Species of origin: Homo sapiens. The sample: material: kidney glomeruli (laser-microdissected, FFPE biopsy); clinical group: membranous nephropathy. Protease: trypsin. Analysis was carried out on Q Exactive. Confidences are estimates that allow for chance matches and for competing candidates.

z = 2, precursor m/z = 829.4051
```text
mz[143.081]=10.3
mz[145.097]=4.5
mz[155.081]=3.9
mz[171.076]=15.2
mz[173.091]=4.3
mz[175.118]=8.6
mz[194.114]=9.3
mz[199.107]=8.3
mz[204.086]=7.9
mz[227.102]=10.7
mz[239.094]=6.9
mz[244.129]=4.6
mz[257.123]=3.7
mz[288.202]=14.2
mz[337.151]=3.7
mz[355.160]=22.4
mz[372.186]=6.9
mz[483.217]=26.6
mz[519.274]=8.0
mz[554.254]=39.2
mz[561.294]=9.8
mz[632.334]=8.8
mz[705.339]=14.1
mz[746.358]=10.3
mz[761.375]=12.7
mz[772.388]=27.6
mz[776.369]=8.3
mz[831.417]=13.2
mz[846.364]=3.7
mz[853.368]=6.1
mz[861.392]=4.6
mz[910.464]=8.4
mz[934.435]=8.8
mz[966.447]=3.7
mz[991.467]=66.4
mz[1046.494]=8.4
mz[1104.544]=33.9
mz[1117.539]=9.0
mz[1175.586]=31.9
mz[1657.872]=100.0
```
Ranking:
#1 (+26.02)-EAQQALGSAAADATEAK - 90%
Mods: an acetaldehyde adduct on the N-terminus
Explained intensity: 51%
Bonds covered: 9 of 16
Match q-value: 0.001
Protein: Laminin subunit gamma-1 (LAMC1, P11047)
Organism: Homo sapiens
Residues the ladder does not order: E1-A2, S8-A9, A11-D12, A13-K17
Identified fragments: 143.08 [AA internal], 145.10 [AT-28 internal], 155.08 [AT-18 internal], 173.09 [AT internal], 199.11 [a2], 227.10 [b2], 257.12 [QQ internal], 337.15 [b3-18], 355.16 [b3], 483.22 [b4], 519.27 [y5], 554.25 [b5], 705.34 [y7], 776.37 [y8], 934.44 [y10], 991.47 [y11], 1104.54 [y12], 1175.59 [y13]